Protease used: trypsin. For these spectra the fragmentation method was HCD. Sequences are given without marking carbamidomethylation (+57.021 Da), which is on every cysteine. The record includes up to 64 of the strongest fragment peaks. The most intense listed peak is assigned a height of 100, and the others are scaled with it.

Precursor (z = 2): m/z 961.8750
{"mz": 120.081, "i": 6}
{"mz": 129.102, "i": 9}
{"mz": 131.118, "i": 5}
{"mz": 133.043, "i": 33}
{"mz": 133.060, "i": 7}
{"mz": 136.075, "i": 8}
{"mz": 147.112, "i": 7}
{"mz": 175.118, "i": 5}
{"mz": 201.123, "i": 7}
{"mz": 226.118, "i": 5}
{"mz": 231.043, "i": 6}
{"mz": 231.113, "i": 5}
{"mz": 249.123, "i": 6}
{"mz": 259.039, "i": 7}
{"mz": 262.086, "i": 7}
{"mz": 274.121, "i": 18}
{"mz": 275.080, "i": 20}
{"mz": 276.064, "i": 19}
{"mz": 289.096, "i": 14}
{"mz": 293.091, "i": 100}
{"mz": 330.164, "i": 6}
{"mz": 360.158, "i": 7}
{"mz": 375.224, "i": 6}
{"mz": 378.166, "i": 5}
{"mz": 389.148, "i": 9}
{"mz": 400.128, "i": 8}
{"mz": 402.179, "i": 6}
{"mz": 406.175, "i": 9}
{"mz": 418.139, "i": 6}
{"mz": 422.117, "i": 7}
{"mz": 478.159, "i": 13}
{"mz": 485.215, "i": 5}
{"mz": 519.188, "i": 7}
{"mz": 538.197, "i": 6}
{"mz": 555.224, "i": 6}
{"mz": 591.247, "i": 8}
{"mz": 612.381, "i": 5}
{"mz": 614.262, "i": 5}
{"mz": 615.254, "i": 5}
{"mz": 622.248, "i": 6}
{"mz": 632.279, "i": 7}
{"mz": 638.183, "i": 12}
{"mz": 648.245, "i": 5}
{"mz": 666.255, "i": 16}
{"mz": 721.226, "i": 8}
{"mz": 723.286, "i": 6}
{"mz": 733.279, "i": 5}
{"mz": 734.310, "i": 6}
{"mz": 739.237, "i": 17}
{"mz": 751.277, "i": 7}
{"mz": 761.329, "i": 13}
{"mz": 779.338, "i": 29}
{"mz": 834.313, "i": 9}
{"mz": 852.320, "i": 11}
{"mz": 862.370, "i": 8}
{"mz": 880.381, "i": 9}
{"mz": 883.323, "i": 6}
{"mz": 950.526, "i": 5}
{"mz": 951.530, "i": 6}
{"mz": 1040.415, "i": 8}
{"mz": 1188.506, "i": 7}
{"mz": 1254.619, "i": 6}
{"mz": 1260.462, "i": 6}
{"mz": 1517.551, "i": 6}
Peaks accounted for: 133.06 -> y1+ +N | 293.09 -> y2+ +C | 406.18 -> y3+ +L | 622.25 -> y5+ +TD | 883.32 -> y7+ +CT | 249.12 -> b2+ +FT | 378.17 -> b3+ +E | 538.20 -> b4+ +C | 666.26 -> b5+ +Q | 779.34 -> b6+ +I | 880.38 -> b7+ +T | 1040.42 -> b8+ +C | 1517.55 -> b12+ | 275.08 -> y2-H2O+ | 276.06 -> y2-NH3+ | 389.15 -> y3-NH3+ | 231.11 -> b2-H2O+ | 360.16 -> b3-H2O+ | 648.25 -> b5-H2O+ | 761.33 -> b6-H2O+ | 862.37 -> b7-H2O+ | 262.09 -> internal-TC | 274.12 -> internal-LC | 289.10 -> internal-CQ | 330.16 -> internal-TDL | 400.13 -> internal-ECQ-H2O | 402.18 -> internal-CQI | 418.14 -> internal-ECQ | 422.12 -> internal-TCC | 478.16 -> internal-CTTD | 519.19 -> internal-TECQ | 120.08 -> Imm-F | 133.04 -> Imm-C(cam)
Interpretation: FTECQITCCTTDLCN, near certain, 99%
Mods: only the fixed ones
Chemical formula: C75H119N21O30S4
Calculated monoisotopic mass: 1921.7315 Da
Share of listed intensity explained: 66%
Bond coverage: 11 of 14
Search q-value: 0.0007
Precursor neutral mass: 1921.735 Da
Stretches of unproven order: F1-T2, C9-T10, T11-D12